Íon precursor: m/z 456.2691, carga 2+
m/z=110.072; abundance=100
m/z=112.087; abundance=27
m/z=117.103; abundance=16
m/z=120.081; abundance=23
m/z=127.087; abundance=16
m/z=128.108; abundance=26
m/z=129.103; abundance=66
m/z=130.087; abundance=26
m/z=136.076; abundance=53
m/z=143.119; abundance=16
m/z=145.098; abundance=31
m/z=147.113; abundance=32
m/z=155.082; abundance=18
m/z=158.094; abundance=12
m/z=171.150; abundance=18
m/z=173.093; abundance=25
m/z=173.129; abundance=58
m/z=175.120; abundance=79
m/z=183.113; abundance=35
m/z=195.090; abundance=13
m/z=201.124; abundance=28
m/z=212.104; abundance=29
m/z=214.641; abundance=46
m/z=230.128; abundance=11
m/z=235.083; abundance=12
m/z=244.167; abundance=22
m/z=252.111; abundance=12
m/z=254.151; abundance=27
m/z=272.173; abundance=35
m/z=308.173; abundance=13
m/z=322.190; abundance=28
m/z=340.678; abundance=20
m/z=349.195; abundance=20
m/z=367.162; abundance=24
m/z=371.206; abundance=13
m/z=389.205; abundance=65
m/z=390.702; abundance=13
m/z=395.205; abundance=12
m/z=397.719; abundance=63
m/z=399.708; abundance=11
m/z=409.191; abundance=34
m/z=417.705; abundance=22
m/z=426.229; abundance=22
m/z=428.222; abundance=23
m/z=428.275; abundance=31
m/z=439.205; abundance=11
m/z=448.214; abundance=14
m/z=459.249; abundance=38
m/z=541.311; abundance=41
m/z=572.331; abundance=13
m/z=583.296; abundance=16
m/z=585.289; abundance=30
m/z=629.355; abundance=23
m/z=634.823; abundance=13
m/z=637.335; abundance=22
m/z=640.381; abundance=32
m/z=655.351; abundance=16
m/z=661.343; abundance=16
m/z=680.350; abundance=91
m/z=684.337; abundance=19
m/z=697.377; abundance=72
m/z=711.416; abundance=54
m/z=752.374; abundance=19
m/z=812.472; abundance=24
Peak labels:
  110.072 immonium H
  129.103 y1-H2O
  173.129 a2
  711.416 y7
  541.311 y5
  183.113 b2-H2O
  147.113 y1
  640.381 y6
  201.124 b2
  254.151 b3-H2O
  130.087 y1-NH3
  812.472 y8
  428.222 y4
  244.167 a3
  308.173 internal-LGH
  371.206 y3
  395.205 internal-LGHS
Sequence: VTAVLGHSK
Reliability: 99%
Modified residues: none
Elemental formula: C40H70N12O12
Theoretical neutral mass: 910.5236 Da
Precursor mass error: +0.0 ppm
Share of listed intensity explained: 32%
Bonds covered: 7 of 8
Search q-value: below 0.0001

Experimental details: Protease: trypsin. Peptide fragmentation: HCD.